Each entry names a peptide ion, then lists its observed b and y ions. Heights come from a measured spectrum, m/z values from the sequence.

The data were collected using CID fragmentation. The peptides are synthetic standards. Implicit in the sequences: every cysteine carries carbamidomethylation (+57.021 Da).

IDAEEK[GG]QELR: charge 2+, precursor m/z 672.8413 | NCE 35
```
  229.118[80] = b2
  288.203[210] = y2
  300.155[50] = b3
  417.246[190] = y3
  429.198[60] = b4
  458.746[30] = y6++
  523.267[50] = y7++
  529.243[10] = b8++
  545.304[340] = y4
  558.241[50] = b5
  558.786[999] = y8++
  616.299[490] = y9++
  787.442[330] = y5
  800.378[150] = b6
  916.485[350] = y6
  928.437[80] = b7
  1045.527[130] = y7
  1057.480[140] = b8
  1116.564[80] = y8
  1170.564[150] = b9
  1231.591[20] = y9
```

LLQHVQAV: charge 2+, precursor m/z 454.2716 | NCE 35
```
  189.123[330] = y2
  227.175[200] = b2
  317.182[70] = y3
  341.188[10] = y6++
  355.234[30] = b3
  360.214[110] = b6++
  395.732[999] = b7++
  397.730[40] = y7++
  416.250[80] = y4
  492.293[50] = b4
  553.309[60] = y5
  591.361[160] = b5
  681.368[360] = y6
  719.420[719] = b6
  790.457[420] = b7
  794.452[40] = y7
```

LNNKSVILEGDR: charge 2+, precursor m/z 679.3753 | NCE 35
```
  228.134[20] = b2
  290.146[30] = y2
  328.690[20] = b6++
  342.177[10] = b3
  347.167[390] = y3
  385.232[30] = b7++
  470.272[500] = b4
  476.210[539] = y4
  508.790[60] = y9++
  557.304[160] = b5
  565.812[999] = y10++
  589.294[929] = y5
  592.320[40] = b11++
  622.833[500] = y11++
  656.373[400] = b6
  702.378[979] = y6
  769.457[390] = b7
  801.446[410] = y7
  882.541[280] = b8
  888.479[999] = y8
  1011.583[260] = b9
  1016.573[10] = y9
  1068.605[20] = b10
  1130.616[160] = y10
  1183.632[60] = b11
```

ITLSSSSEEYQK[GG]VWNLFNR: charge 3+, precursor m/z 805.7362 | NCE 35
```
  289.162[20] = y2
  415.255[30] = b4
  425.222[10] = y6++
  436.230[100] = y3
  502.287[10] = b5
  549.314[100] = y4
  589.319[10] = b6
  595.825[80] = y8++
  659.854[20] = y9++
  663.357[180] = y5
  676.351[10] = b7
  734.352[210] = b12++
  741.386[60] = y10++
  783.886[110] = b13++
  849.437[320] = y6
  870.429[50] = y12++
  876.926[30] = b14++
  913.945[60] = y13++
  934.436[30] = b9
  948.505[90] = y7
  957.461[100] = y14++
  990.489[60] = b16++
  1000.977[100] = y15++
  1044.493[649] = y16++
  1064.023[10] = b17++
  1097.500[20] = b10
  1101.035[999] = y17++
  1151.559[150] = y18++
  1225.558[30] = b11
  1566.765[10] = b13
```

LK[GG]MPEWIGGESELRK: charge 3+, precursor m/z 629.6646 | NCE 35
```
  244.138[10] = b3++
  316.690[30] = y5++
  356.229[70] = b2
  357.186[10] = b5++
  409.722[30] = y7++
  416.298[40] = y3
  438.233[80] = y8++
  450.226[40] = b6++
  487.270[110] = b3
  494.775[60] = y9++
  506.768[10] = b7++
  535.279[30] = b8++
  545.341[30] = y4
  563.789[30] = b9++
  584.322[20] = b4
  587.814[90] = y10++
  652.336[20] = y11++
  671.827[10] = b11++
  700.862[300] = y12++
  713.365[70] = b5
  736.348[10] = b12++
  761.415[40] = y6
  766.382[999] = y13++
  792.890[20] = b13++
  818.437[50] = y7
  870.941[50] = b14++
  875.458[260] = y8
  887.451[90] = y14++
  899.444[120] = b6
  988.542[20] = y9
  1012.528[30] = b7
  1069.550[20] = b8
```

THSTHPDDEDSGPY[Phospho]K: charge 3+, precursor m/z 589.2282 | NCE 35
```
  195.575[40] = y2++
  239.114[220] = b2
  282.630[30] = b5++
  326.146[40] = b3
  388.670[60] = b7++
  390.142[40] = y2
  427.194[10] = b4
  438.163[20] = y7++
  446.183[130] = b8++
  487.195[60] = y3
  510.704[240] = b9++
  544.217[130] = y4
  553.190[80] = y9++
  564.253[330] = b5
  568.218[579] = b10++
  601.716[709] = y10++
  611.734[40] = b11++
  631.249[450] = y5
  640.245[20] = b12++
  661.305[10] = b6
  670.246[60] = y11++
  720.769[90] = y12++
  746.276[120] = y6
  764.285[999] = y13++
  776.332[20] = b7
  810.286[30] = b14++
  832.815[20] = y14++
  875.318[50] = y7
  990.345[150] = y8
  1020.402[10] = b9
  1105.372[50] = y9
  1202.425[130] = y10
```

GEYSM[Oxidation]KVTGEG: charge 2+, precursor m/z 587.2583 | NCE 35
```
  187.071[110] = b2
  205.082[30] = y2
  262.103[90] = y3
  350.135[50] = b3
  363.151[220] = y4
  406.186[10] = b7++
  412.695[20] = y8++
  437.167[30] = b4
  456.710[100] = b8++
  462.219[50] = y5
  485.221[110] = b9++
  494.226[629] = y9++
  549.742[999] = b10++
  558.747[20] = y10++
  712.297[50] = b6
  737.350[80] = y7
  811.365[420] = b7
  824.382[200] = y8
  912.413[430] = b8
  969.435[130] = b9
  987.445[100] = y9
```

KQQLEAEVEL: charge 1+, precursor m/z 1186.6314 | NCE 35
```
  498.303[30] = b4
  627.346[120] = b5
  698.383[130] = b6
  802.419[10] = y7
  827.426[340] = b7
  926.494[999] = b8
  930.478[30] = y8
  1055.537[859] = b9
  1058.536[40] = y9
```

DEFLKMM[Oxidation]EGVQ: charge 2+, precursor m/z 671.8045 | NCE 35
```
  245.077[110] = b2
  246.145[40] = y2
  303.166[50] = y3
  392.145[270] = b3
  432.209[110] = y4
  505.229[290] = b4
  520.725[10] = b8++
  549.236[300] = b9++
  579.244[100] = y5
  598.770[190] = b10++
  614.291[60] = y10++
  633.324[80] = b5
  710.285[270] = y6
  764.365[90] = b6
  838.380[490] = y7
  911.400[240] = b7
  951.464[180] = y8
  1040.443[170] = b8
  1097.464[100] = b9
  1098.532[150] = y9
  1196.533[999] = b10
```

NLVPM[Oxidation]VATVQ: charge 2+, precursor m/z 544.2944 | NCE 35
```
  228.134[126] = b2
  246.145[103] = y2
  327.203[597] = b3
  347.193[172] = y3
  418.230[482] = y4
  424.255[23] = b4
  517.298[207] = y5
  571.291[126] = b5
  664.333[11] = y6
  670.359[459] = b6
  741.396[299] = b7
  761.386[999] = y7
  842.444[103] = b8
  860.455[46] = y8
  941.512[643] = b9
  973.539[23] = y9
```

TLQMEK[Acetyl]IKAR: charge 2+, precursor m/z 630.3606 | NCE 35
```
  215.139[120] = b2
  246.156[220] = y2
  329.224[70] = y5++
  343.198[160] = b3
  374.251[340] = y3
  387.197[20] = b6++
  393.745[10] = y6++
  459.266[170] = y7++
  474.238[100] = b4
  487.335[290] = y4
  507.786[30] = b8++
  523.295[879] = y8++
  543.305[60] = b9++
  579.837[300] = y9++
  603.281[150] = b5
  657.441[410] = y5
  773.386[130] = b6
  786.483[539] = y6
  886.470[130] = b7
  917.524[999] = y7
  1014.565[40] = b8
  1045.582[450] = y8
  1085.602[130] = b9
```

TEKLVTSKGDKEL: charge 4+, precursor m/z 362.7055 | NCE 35
```
  231.098[30] = b2
  281.148[10] = y5++
  286.176[60] = b5++
  293.159[50] = y8+++
  326.182[40] = y9+++
  336.700[10] = b6++
  345.195[50] = y6++
  353.861[310] = b10+++
  389.239[100] = y3
  406.575[180] = y11+++
  439.235[999] = y8++
  444.263[360] = b8++
  449.589[190] = y12+++
  472.277[60] = b4
  472.774[10] = b9++
  488.769[110] = y9++
  545.311[20] = y10++
  561.288[30] = y5
  571.345[10] = b5
```

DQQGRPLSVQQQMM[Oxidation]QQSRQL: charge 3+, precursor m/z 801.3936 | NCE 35
```
  244.093[50] = b2
  260.160[30] = y2
  372.151[60] = b3
  380.209[20] = y6++
  398.209[10] = b7++
  416.262[130] = y3
  429.173[30] = b4
  441.725[30] = b8++
  453.727[40] = y7++
  491.259[40] = b9++
  503.294[200] = y4
  519.247[30] = y8++
  555.289[100] = b10++
  583.276[50] = y9++
  585.274[160] = b5
  619.318[150] = b11++
  631.352[130] = y5
  647.306[130] = y10++
  682.327[60] = b6
  683.347[260] = b12++
  711.335[160] = y11++
  748.867[180] = b13++
  759.411[150] = y6
  760.869[120] = y12++
  795.411[50] = b7
  804.385[10] = y13++
  822.385[130] = b14++
  860.927[10] = y14++
  882.443[80] = b8
  886.414[180] = b15++
  906.446[170] = y7
  909.453[160] = y15++
  950.444[440] = b16++
  981.511[170] = b9
  987.504[60] = y16++
  993.960[290] = b17++
  1016.015[90] = y17++
  1037.487[120] = y8
  1072.010[999] = b18++
  1080.044[150] = y18++
  1109.570[110] = b10
  1136.040[170] = b19++
  1144.073[10] = y19++
  1165.545[60] = y9
  1237.628[50] = b11
  1293.604[30] = y10
  1365.687[30] = b12
  1421.662[20] = y11
```